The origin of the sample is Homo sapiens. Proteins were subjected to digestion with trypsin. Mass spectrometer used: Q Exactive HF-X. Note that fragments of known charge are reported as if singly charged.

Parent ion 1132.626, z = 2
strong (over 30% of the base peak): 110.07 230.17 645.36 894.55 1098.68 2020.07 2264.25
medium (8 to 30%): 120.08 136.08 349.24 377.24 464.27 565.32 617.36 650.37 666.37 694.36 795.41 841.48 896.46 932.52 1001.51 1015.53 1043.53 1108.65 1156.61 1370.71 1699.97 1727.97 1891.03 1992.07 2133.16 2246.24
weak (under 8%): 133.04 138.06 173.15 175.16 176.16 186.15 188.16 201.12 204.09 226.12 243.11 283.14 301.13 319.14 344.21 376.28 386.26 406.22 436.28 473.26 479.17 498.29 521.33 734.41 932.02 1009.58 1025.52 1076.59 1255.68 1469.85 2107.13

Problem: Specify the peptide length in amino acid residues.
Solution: Residue count: 15.

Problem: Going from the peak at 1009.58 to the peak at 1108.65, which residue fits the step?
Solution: Taking the difference yields 99.07, in agreement with valine (V), residue mass 99.07.

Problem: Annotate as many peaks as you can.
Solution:
- y5, 894.55
- y6, 1009.58
- y7, 1108.65
- y10, 1469.85
- b1, 377.24
- b2, 464.27
- b3, 565.32
- b4, 694.36
- b5, 795.41
- b6, 896.46
- b7, 1043.53
- b8, 1156.61
- b9, 1255.68
- b10, 1370.71
- b11, 1727.97
- b12, 1891.03
- b13, 2020.07
- b14, 2133.16
- b7-18, 1025.52
- a1, 349.24
- a2, 436.28
- a4, 666.37
- a7, 1015.53
- a11, 1699.97
- a13, 1992.07
- p, 2264.25
- internal-K[+229.1629]Y, 521.33
- internal-K[+229.1629]YE, 650.37
- Imm-F, 120.08
- Imm-Y, 136.08
- cleaved tag, 230.17

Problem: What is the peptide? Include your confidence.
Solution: [+229.1629]-FSTETTFLVDK[+229.1629]YEIL 99%